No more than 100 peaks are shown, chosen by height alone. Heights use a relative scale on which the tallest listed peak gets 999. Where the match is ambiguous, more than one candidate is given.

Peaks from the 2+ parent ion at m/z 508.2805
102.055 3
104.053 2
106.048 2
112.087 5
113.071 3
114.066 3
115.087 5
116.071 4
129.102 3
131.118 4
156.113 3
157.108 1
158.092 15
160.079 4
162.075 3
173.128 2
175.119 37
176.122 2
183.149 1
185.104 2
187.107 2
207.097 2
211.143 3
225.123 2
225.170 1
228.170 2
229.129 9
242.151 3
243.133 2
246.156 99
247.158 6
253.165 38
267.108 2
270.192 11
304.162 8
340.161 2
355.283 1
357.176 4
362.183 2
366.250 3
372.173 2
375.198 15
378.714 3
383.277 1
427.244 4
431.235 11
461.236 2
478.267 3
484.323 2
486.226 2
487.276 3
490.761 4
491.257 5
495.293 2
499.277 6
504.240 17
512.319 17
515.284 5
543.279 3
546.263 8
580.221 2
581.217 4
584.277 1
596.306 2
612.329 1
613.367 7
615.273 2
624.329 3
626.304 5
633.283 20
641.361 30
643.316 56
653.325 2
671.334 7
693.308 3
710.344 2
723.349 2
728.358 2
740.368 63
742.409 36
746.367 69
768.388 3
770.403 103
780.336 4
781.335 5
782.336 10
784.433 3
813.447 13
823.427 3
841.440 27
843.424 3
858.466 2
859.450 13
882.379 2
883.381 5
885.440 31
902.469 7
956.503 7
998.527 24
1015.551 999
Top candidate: LRLEEEAR [99%]
Modified residues: none | Monoisotopic mass: 1014.5458 Da | Explained intensity: 82% | Backbone bonds with an ion: 7 of 7 | Stretches of unproven order: none
Assigned peaks:
immonium E	102.06
immonium R-NH3	112.09
y1-H2O	157.11
y1-NH3	158.09
y1	175.12
y1 isotope	176.12
y2-NH3	229.13
y2	246.16
y2 isotope	247.16
b2-NH3	253.17
b2	270.19
a3	355.28
b3-NH3	366.25
int(LEE)	372.17
y3	375.20
b3	383.28
a4	484.32
y4-H2O	486.23
b4-NH3	495.29
p-H2O++	499.28
y4	504.24
b4	512.32
a5	613.37
y5-H2O	615.27
b5-NH3	624.33
y5	633.28
b5	641.36
y6-H2O	728.36
a6	742.41
y6	746.37
b6	770.40
a7	813.45
b7-H2O	823.43
b7	841.44
y7-NH3	885.44
y7	902.47
p	1015.55

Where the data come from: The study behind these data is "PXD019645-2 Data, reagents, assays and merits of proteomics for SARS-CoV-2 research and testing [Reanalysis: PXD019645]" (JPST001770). Proteins were subjected to digestion with trypsin. The mass spectrometer was Orbitrap Fusion Lumos.